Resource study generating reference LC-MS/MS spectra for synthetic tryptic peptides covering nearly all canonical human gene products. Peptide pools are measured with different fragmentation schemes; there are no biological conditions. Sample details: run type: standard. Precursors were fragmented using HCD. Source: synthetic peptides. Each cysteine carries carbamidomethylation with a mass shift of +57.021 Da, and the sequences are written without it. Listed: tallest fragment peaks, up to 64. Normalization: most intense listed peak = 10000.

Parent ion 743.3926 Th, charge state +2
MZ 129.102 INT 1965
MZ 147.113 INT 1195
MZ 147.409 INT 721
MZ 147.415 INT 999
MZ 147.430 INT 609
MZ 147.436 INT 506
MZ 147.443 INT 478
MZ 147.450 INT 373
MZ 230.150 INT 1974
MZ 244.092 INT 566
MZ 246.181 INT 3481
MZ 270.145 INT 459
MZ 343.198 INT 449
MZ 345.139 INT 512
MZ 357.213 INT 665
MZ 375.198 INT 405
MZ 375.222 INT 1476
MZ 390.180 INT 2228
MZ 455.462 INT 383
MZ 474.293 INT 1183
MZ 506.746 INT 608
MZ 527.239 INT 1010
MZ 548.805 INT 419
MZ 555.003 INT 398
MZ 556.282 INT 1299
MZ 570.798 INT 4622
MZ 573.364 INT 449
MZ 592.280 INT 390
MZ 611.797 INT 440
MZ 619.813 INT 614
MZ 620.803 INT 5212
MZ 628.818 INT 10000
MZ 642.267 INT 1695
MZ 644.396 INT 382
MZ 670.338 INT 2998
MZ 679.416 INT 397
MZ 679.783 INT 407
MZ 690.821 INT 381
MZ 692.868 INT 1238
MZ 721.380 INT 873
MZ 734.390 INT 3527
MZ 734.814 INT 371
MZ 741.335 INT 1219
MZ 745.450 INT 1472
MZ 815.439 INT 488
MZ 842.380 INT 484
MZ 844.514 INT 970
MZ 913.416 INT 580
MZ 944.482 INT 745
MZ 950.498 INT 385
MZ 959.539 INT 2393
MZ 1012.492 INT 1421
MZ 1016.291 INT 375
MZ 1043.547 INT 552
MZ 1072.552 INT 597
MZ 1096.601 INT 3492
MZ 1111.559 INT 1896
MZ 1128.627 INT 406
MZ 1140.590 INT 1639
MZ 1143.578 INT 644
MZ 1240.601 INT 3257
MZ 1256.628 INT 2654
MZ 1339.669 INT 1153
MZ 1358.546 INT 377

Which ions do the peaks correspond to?
* 147.11 = y1
* 246.18 = y2
* 375.22 = y3
* 474.29 = y4
* 573.36 = y5
* 644.40 = y6
* 745.45 = y7
* 844.51 = y8
* 959.54 = y9
* 1096.60 = y10
* 548.81 = y10^2+
* 1256.63 = y11
* 628.82 = y11^2+
* 692.87 = y12^2+
* 230.15 = b2
* 390.18 = b3
* 527.24 = b4
* 642.27 = b5
* 741.34 = b6
* 842.38 = b7
* 913.42 = b8
* 1012.49 = b9
* 506.75 = b9^2+
* 1111.56 = b10
* 556.28 = b10^2+
* 1240.60 = b11
* 620.80 = b11^2+
* 1339.67 = b12
* 670.34 = b12^2+
* 129.10 = y1-H2O
* 357.21 = y3-H2O
* 619.81 = y11-H2O^2+
* 611.80 = b11-H2O^2+
* 734.39 = precursor-H2O^2+

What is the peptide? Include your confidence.
TKCHDVTAVVEVK, probability 99%

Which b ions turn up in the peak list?
b2, b3, b4, b5, b6, b7, b8, b9, b10, b11 and b12.

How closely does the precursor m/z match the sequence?
Theory gives m/z 743.3901; the error is then +3.3 ppm.

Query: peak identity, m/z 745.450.
m/z 745.450 = y7; the last 7 residues (TAVVEVK), charge 1+.

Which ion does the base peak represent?
m/z 628.818 is labelled y11^2+, which refers to the last 11 residues (CHDVTAVVEVK), charge 2+.